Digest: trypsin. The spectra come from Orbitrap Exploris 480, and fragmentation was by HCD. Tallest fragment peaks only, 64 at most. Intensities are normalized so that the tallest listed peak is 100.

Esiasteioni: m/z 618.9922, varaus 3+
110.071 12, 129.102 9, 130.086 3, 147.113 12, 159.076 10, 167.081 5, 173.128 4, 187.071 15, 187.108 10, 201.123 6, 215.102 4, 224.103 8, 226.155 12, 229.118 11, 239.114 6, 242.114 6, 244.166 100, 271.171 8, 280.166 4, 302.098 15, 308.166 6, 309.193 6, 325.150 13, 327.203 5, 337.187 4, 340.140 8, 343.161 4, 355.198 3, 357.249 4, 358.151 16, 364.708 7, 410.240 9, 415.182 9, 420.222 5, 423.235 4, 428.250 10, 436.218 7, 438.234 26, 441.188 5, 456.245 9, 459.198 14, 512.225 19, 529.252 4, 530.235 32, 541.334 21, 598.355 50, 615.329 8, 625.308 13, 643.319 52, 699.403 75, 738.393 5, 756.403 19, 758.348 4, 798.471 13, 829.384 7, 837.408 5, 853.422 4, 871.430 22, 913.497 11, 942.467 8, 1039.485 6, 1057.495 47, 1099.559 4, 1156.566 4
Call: GYHTAILDADVTGPSIPK
Certainty: confident
Other candidates: -
Intensity explained: 86%
Cleavages seen: 14 of 17
Neutral mass: 1853.955 Da
Peak labels: imm(H) at 110.07; y1-H2O at 129.10; y1-NH3 at 130.09; y1 at 147.11; internal TG at 159.08; internal VT-CO at 173.13; internal DA at 187.07; internal DV-CO at 187.11; internal VT at 201.12; internal DV at 215.10; internal GPS-H2O at 224.10; y2-H2O at 226.16; internal LD at 229.12; internal HT at 239.11; internal GPS at 242.11; y2 at 244.17; y5^2+ at 271.17; internal DAD at 302.10; b3-H2O at 340.14; internal TGPS at 343.16; internal VTGP at 355.20; y3 at 357.25; b3 at 358.15; internal LDAD at 415.18; internal HTAI at 423.24; b8^2+ at 436.22; b4-H2O at 441.19; b4 at 459.20; b5-H2O at 512.23; b10^2+ at 529.25; b5 at 530.24; y5 at 541.33; y6 at 598.36; a6 at 615.33; b6-H2O at 625.31; b6 at 643.32; y7 at 699.40; b7-H2O at 738.39; b7 at 756.40; y8 at 798.47; b8-H2O at 853.42; b8 at 871.43; y9 at 913.50; b9 at 942.47; b10-H2O at 1039.49; b10 at 1057.50; y11 at 1099.56; b11 at 1156.57